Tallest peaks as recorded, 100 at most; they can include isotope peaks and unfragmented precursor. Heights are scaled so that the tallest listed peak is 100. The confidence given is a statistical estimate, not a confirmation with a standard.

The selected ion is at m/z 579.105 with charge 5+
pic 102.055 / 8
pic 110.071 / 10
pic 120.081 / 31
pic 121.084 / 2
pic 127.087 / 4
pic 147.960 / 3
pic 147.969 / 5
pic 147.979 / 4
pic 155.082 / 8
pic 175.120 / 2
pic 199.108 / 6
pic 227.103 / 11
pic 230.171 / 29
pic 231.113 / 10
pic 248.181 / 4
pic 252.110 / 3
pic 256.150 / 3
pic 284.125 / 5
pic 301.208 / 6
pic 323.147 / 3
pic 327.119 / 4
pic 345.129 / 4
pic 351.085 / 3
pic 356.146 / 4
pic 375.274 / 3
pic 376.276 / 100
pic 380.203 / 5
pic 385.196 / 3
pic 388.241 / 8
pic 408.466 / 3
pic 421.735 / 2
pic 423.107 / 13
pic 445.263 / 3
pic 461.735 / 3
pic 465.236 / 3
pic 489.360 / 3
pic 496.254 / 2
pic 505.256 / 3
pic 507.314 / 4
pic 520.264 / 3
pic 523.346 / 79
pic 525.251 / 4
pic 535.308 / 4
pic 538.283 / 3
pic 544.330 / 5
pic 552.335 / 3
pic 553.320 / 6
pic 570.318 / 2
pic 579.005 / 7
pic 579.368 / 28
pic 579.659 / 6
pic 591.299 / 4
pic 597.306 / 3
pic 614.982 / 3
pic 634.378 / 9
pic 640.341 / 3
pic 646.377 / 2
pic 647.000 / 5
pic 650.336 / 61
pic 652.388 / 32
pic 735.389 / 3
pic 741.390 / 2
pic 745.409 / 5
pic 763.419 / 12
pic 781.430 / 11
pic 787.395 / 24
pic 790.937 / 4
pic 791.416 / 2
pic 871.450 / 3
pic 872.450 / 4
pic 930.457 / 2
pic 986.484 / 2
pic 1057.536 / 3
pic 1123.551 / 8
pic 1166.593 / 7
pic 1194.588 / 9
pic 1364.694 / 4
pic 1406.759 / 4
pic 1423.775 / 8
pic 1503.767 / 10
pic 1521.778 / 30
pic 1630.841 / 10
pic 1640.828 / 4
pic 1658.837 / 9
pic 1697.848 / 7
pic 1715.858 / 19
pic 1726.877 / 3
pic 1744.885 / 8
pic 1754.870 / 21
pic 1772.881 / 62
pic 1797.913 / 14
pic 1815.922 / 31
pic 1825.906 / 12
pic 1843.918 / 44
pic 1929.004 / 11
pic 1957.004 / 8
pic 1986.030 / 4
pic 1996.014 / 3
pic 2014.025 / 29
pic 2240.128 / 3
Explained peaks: 376.28 is y1 +K[TMT6plex], 523.35 is y2 +F, 652.39 is y3 +E, 781.43 is y4 +E, 301.21 is b1 +[TMT6plex]-A, 388.24 is b2 +S, 535.31 is b3 +F, 650.34 is b4 +N[Deamidated], 787.40 is b5 +H, 525.25 is b7^2+ +FD, 1406.76 is b8 +K[TMT6plex], 1521.78 is b9 +D, 1658.84 is b10 +H, 1715.86 is b11 +G, 1772.88 is b12 +G, 1843.92 is b13 +A, 1957.00 is b14 +L, 2014.03 is b15 +G, 2240.13 is b17 +PE, 634.38 is y3-18, 763.42 is y4-18, 385.20 is b5-18^2+, 1503.77 is b9-18, 1640.83 is b10-18, 1697.85 is b11-18, 1754.87 is b12-18, 1825.91 is b13-18, 1996.01 is b15-18, 507.31 is a3, 1630.84 is a10, 1744.89 is a12, 1815.92 is a13, 1929.00 is a14, 1986.03 is a15, 127.09 is internal GP-28, 155.08 is internal GP, 199.11 is internal PE-28, 227.10 is internal PE, 252.11 is internal HGG, 284.13 is internal GPE, 323.15 is internal HGGA, 356.15 is internal PEE, 735.39 is internal FDK[TMT6plex]D, 102.06 is imm(E), 110.07 is imm(H), 120.08 is imm(F), 230.17 is tag ion, 121.08 is imm(F) M+1
What it could be:
1. [TMT6plex]-ASFN[Deamidated]HFDK[TMT6plex]DHGGALGPEEFK[TMT6plex] (confidence 99%)
Molecular formula: C123[13C]12H198N29[15N]3O38; Matched intensity: 77%; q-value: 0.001; Protein's organism: Canis lupus; Observed mass: 2890.489 Da; Order not fixed by the main ion series: F6-D7

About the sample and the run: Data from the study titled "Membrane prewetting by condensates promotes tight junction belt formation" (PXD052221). The sample material stems from Canis lupus familiaris. Recorded for this sample: strain: MDCK-II. Proteolysis: trypsin. Mass spectrometer used: Orbitrap Fusion Lumos.